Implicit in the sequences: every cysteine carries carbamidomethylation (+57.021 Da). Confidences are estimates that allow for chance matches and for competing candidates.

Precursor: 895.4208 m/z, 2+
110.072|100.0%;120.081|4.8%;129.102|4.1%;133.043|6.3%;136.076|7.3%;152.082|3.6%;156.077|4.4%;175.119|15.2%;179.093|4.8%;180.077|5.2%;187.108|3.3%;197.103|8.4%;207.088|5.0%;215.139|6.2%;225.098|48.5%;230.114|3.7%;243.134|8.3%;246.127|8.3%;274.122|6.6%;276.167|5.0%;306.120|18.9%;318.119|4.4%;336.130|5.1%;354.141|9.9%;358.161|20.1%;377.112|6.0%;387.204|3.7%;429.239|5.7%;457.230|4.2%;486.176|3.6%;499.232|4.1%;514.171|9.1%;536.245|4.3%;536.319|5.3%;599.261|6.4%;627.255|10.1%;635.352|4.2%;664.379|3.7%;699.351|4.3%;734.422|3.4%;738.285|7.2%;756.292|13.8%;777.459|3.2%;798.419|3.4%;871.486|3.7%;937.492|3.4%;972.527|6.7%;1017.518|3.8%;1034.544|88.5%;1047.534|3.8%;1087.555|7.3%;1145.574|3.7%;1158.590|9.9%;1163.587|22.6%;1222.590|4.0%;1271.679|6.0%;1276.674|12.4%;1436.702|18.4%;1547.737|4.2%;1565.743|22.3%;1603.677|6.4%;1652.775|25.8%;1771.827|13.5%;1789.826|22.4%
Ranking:
1. HSECLEPCLQFLTR (99%)
PTMs: only the fixed ones | Calculated monoisotopic mass: 1788.8287 Da | Error: -0.9 ppm | Bond coverage: 12 of 13 | Order taken from the database: F11-L12
Fragment assignments: 175.119 -> y(1), 276.167 -> y(2), 536.319 -> y(4), 664.379 -> y(5), 777.459 -> y(6), 937.492 -> y(7), 1034.544 -> y(8), 1163.587 -> y(9), 1276.674 -> y(10), 1436.702 -> y(11), 1565.743 -> y(12), 1652.775 -> y(13), 225.098 -> b(2), 354.141 -> b(3), 514.171 -> b(4), 627.255 -> b(5), 756.292 -> b(6), 1017.518 -> y(8)-17, 1145.574 -> y(9)-18, 1547.737 -> y(12)-18, 207.088 -> b(2)-18, 336.130 -> b(3)-18, 738.285 -> b(6)-18, 197.103 -> a(2), 486.176 -> a(4), 599.261 -> a(5), 1789.826 -> p, 215.139 -> internal LT, 243.134 -> internal LE, 246.127 -> internal CL-28, 274.122 -> internal CL, 377.112 -> internal SEC, 499.232 -> internal PCLQ, 110.072 -> immonium H, 120.081 -> immonium F, 133.043 -> immonium C(cam)

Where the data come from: Organisms in this study: Spodoptera frugiperda and Trichoplusia ni. The proteins had been digested by trypsin. The peak lists were processed by MaxQuant, which moves fragments of known charge to their 1+ m/z.